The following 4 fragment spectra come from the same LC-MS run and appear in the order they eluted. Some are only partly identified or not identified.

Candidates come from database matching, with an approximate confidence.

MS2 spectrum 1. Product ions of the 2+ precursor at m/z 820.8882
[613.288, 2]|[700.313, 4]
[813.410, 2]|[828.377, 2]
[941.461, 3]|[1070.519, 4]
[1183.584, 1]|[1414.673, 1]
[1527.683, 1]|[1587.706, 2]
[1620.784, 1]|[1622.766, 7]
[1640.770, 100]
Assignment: IDN(+0.98)NIEQISSYKSE
How sure: about even
Next best: IDNN(+0.98)IEQISSYKSE - about even
These differ only in where the modification sits.
Peak identities (top candidate):
613.288 y5
700.313 b6
813.410 y7
828.377 b7
941.461 b8
1070.519 y9
1183.584 y10
1527.683 y13
1640.770 precursor

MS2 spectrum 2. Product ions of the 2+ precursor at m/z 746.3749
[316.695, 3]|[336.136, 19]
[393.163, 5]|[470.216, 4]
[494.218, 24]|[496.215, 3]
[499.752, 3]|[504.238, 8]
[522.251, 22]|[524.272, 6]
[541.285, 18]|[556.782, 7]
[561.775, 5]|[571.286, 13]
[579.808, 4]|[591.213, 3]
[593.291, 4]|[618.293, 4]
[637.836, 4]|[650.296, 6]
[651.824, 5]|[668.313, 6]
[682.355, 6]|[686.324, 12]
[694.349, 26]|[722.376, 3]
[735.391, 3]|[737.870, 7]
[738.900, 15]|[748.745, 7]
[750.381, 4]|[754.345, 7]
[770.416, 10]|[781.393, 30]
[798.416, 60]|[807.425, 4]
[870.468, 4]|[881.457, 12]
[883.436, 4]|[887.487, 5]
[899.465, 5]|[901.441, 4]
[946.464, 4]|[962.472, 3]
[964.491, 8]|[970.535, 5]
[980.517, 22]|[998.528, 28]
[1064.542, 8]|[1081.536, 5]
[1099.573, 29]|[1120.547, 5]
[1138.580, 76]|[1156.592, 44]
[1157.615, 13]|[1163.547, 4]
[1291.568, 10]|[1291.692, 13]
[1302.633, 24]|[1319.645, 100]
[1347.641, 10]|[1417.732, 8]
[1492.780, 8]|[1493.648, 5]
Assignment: TQVNQNITVTGYPG
How sure: almost certain
Next best: -
Modified residues: none
Cleavage: one end was not made by the enzyme
Order taken from the database: T1-V3, N4-Q5, P13-G14
Peak identities:
494.218 y5
571.286 b5
593.291 y6
668.313 b6-NH3
694.349 y7
737.870 precursor-NH3 2+
770.416 a7
781.393 b7-NH3
798.416 b7
807.425 y8
881.457 b8-H2O
899.465 b8
970.535 a9
980.517 b9-H2O
998.528 b9
1099.573 b10
1138.580 b11-H2O
1156.592 b11
1163.547 y11
1302.633 b12-NH3
1319.645 b12

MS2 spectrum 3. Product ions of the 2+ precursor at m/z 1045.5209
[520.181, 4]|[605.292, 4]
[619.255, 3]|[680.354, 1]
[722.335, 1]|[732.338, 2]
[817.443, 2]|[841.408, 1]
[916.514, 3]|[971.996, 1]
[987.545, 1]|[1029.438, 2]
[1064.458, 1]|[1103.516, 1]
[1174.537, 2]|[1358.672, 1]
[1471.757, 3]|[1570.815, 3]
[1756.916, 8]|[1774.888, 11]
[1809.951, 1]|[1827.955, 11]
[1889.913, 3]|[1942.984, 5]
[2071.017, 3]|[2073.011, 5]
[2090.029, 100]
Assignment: TVDPKLYVADQQLVDAADE
How sure: almost certain
Next best: -
Modified residues: none
Cleavage: one end was not made by the enzyme
Order taken from the database: T1-V2, P4-Y7, D10-Q12, D15-A16
Peak identities:
520.181 y5
619.255 y6
732.338 y7
817.443 b7
916.514 b8
971.996 b18 2+
987.545 b9
1174.537 y11
1358.672 b12
1471.757 b13
1756.916 b16
1774.888 y16
1809.951 b17-H2O
1827.955 b17
1889.913 y17
1942.984 b18
2090.029 precursor

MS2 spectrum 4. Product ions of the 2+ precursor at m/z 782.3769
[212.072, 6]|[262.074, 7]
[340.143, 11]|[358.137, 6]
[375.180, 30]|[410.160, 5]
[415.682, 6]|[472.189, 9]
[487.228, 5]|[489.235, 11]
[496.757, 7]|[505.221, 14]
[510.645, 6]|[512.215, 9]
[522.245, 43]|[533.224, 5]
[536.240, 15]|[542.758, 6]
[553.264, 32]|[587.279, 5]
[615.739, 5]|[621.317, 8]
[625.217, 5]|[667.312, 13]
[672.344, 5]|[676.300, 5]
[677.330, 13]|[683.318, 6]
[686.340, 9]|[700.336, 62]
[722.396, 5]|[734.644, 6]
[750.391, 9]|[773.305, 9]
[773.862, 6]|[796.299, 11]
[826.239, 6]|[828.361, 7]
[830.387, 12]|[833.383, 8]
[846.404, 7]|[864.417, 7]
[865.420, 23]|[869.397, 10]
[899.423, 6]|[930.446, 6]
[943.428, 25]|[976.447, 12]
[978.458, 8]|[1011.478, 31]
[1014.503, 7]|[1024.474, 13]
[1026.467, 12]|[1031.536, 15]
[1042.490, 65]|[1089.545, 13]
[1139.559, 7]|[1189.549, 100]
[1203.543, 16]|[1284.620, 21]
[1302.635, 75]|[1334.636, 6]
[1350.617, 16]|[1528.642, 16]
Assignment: GGVPNEFNGAVFINE
How sure: highly likely
Next best: -
Modified residues: none
Cleavage: one end was not made by the enzyme
Order taken from the database: G1-V3, P4-A10, N14-E15
Peak identities:
375.180 y3
505.221 y4-NH3
522.245 y4
536.240 b6-H2O
621.317 y5
683.318 b7-H2O
773.862 precursor-NH3 2+
846.404 y8-NH3
943.428 b10
1024.474 b11-H2O
1042.490 b11
1189.549 b12
1284.620 b13-H2O
1302.635 b13
1350.617 y12

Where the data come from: The origin of the sample is Caenorhabditis elegans. Proteins were cut into peptides with Glu-C.